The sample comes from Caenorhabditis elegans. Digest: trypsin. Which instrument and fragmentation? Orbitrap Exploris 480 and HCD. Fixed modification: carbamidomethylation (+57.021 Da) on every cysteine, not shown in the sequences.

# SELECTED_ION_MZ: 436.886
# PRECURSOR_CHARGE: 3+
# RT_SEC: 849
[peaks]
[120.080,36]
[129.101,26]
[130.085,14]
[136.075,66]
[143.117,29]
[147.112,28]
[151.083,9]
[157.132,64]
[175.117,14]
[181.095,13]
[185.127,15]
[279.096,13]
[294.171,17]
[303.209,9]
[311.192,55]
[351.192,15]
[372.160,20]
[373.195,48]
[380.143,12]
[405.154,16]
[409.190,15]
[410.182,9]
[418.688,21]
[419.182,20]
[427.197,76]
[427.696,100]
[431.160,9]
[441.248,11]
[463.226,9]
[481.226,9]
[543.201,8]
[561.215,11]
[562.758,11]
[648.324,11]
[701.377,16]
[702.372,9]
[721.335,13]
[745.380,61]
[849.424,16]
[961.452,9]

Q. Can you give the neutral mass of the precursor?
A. Computed: 1307.636 Da. Method: (m/z − 1.00728) × 3.

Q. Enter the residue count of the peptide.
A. The peptide is 11 residues long.

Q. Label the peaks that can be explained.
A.
175.117 y1 +R
303.209 y2 +K
648.324 y5 +SEE
745.380 y6 +P
373.195 y6^2+
961.452 y8 +N[+0.9840]T
481.226 y8^2+
562.758 y9^2+ +Y
185.127 b2 +AI
157.132 a2
380.143 int. YN[+0.9840]T
136.075 immonium Y

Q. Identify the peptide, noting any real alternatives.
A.
1. AIYN[+0.9840]TPSEEKR: probable, 95%